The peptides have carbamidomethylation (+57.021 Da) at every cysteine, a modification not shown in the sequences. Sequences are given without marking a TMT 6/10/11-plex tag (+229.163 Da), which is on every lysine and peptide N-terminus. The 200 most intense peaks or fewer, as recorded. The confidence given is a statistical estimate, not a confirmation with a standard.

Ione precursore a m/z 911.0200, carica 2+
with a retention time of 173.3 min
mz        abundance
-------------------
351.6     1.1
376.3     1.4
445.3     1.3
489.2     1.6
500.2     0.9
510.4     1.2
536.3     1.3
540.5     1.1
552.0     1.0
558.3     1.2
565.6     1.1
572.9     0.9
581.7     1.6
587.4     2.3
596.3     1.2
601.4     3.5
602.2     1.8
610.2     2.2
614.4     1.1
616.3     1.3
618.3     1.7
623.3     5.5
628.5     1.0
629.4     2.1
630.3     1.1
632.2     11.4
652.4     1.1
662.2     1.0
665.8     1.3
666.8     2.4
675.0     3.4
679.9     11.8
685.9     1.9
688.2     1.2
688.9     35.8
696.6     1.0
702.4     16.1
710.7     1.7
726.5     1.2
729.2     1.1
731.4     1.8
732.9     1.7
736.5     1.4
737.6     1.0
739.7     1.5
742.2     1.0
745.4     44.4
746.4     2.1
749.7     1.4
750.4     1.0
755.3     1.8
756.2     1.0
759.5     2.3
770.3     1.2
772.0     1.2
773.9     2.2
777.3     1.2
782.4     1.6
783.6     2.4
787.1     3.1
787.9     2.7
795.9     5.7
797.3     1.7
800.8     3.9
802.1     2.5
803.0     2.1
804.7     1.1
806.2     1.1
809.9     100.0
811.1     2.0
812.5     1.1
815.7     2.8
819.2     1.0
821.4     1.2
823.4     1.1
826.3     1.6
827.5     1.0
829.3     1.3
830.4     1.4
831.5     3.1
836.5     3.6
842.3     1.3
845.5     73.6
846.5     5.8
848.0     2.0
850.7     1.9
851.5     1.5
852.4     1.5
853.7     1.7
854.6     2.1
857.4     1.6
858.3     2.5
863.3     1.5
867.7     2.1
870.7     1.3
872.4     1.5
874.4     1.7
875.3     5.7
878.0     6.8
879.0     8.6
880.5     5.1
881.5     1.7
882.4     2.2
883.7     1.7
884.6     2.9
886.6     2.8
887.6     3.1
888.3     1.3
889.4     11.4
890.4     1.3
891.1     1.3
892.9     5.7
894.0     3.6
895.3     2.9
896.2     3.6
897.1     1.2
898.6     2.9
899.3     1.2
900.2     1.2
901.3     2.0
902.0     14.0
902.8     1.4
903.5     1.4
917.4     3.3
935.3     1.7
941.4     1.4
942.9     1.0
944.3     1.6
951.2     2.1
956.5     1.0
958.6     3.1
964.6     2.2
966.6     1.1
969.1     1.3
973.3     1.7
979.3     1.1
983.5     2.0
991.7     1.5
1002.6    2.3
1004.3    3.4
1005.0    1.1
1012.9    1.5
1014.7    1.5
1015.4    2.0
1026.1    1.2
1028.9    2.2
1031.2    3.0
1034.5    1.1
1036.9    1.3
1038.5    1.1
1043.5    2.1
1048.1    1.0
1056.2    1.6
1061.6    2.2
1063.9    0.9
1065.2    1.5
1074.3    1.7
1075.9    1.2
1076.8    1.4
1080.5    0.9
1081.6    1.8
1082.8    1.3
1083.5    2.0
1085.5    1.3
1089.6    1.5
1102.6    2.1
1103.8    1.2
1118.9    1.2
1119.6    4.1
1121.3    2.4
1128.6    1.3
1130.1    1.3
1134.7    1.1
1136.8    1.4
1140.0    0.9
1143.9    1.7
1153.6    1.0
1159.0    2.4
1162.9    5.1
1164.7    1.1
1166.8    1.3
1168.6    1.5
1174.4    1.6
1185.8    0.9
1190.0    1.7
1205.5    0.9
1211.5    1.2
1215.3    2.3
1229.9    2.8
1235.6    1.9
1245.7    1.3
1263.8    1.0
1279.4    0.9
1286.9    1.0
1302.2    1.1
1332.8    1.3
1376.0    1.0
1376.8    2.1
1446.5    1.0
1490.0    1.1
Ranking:
1) KDGSASGTTLLEAL	99%
PTMs: only the fixed ones; Elemental formula: C73[13C]8H139N17[15N]2O27; Calculated monoisotopic mass: 1820.0297 Da; Precursor error: -2.3 ppm; Share of listed intensity explained: 50%; Bond coverage: 10 of 13; Measured neutral mass: 1820.025 Da; Cleavage: one end was not made by the enzyme; Order taken from the database: A5-G7
Assigned peaks:
587.4,b1
632.2,b9^2
679.9,b10-H2O^2
688.9,b10^2
702.4,b2
745.4,b11^2
759.5,b3
809.9,b12^2
845.5,b13^2
846.5,b4
886.6,y9-H2O
889.4,a5
902.0,prec-H2O^2
1061.6,b7
1119.6,y12
1376.8,b10

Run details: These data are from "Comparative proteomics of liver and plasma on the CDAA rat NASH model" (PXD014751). Sample organism: Rattus norvegicus. Conditions of this sample: strain: Han Wistar (RjHan:WI); time: 12 weeks on diet; diet: CDAA and CSAA animals mixed in one TMT plex. The protein sample was treated with trypsin for digestion. Instrument and fragmentation method: Orbitrap Fusion Lumos, CID. MS2 resolution: low (0.5 m/z tolerance).